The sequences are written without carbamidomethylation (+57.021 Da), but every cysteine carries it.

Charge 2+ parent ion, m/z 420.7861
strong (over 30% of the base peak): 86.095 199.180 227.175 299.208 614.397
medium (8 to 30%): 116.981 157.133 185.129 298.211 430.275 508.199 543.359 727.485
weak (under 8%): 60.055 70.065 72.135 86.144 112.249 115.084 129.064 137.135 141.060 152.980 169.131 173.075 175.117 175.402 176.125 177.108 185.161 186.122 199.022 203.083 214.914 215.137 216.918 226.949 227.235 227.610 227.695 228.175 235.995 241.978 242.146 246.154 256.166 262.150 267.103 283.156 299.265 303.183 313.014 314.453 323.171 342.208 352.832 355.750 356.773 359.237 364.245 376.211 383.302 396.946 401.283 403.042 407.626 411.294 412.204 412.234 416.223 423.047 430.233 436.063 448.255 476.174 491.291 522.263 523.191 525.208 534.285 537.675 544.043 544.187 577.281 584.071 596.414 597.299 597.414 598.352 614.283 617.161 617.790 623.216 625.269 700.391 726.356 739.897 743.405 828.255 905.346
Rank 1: ILALALAR
Certainty: 99%
Theoretical neutral mass: 839.5593 Da | Precursor mass error: -1.9 ppm | Bond coverage: 7 of 7 | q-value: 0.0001 | Residues the ladder does not order: none
What each peak is:
| m/z | ion |
|---|---|
| 86.095 | immonium L/I |
| 157.133 | internal LA-CO |
| 175.117 | y1 |
| 185.129 | internal LA |
| 199.180 | a2 |
| 227.175 | b2 |
| 246.154 | y2 |
| 256.166 | internal ALA |
| 298.211 | b3 |
| 342.208 | y3-NH3 |
| 359.237 | y3 |
| 364.245 | y7++ |
| 383.302 | a4 |
| 411.294 | b4 |
| 430.275 | y4 |
| 543.359 | y5 |
| 614.397 | y6 |
| 727.485 | y7 |

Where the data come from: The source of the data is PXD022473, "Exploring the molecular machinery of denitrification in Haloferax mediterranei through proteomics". The analysed material came from Haloferax mediterranei ATCC 33500. Sample details: strain: R-4 (ATCC 33500); material: membrane fraction (detergent micelles); genotype: wild type; treatment: anaerobic with 50 mM nitrate (denitrifying); time: 6 days anaerobic incubation; medium: 20% salt water with 0.5% yeast extract; extract: Triton X-100 solubilised membrane proteins; method: reversed-phase peptide LC, positive ESI QTOF, Auto MS/MS. Proteolytic enzyme: trypsin. Precursor fragmentation: CID.